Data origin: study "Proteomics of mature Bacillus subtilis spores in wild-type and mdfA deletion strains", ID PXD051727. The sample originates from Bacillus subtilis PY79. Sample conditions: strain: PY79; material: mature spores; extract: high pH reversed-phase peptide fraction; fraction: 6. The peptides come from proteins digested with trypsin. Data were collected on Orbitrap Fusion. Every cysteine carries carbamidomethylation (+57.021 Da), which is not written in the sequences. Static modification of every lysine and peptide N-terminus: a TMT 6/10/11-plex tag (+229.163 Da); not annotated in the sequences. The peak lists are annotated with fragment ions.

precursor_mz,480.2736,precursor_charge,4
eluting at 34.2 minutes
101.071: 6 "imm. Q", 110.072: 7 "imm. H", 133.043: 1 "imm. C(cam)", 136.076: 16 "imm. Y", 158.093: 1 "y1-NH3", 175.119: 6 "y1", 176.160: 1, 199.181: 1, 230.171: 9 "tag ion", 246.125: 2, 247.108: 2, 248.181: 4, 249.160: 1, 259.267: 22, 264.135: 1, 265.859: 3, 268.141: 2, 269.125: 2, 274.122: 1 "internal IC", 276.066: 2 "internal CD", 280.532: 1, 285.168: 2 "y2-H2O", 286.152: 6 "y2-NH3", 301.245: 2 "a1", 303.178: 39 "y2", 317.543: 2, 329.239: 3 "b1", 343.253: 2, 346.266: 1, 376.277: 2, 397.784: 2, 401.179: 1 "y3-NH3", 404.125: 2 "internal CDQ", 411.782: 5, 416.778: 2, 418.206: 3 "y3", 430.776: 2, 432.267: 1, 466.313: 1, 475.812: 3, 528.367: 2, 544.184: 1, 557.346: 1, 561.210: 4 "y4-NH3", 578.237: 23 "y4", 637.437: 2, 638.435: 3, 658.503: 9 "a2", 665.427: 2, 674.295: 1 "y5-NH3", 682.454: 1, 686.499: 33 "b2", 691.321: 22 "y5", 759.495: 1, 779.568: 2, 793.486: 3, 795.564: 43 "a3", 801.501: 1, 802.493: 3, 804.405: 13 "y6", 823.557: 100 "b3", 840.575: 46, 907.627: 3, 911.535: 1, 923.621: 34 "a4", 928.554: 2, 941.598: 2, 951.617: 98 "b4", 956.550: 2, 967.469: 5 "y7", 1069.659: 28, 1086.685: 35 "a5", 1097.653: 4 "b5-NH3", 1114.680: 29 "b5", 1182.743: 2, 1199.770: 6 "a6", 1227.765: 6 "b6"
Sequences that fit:
* VKHQYLICDQR, probability 99%
Theoretical neutral mass: 1917.0660 Da
Bond coverage: 10 of 10
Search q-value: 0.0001
From protein: Probable ATP-dependent RNA helicase YfmL (yfmL, O34750)
Position in protein: 217-227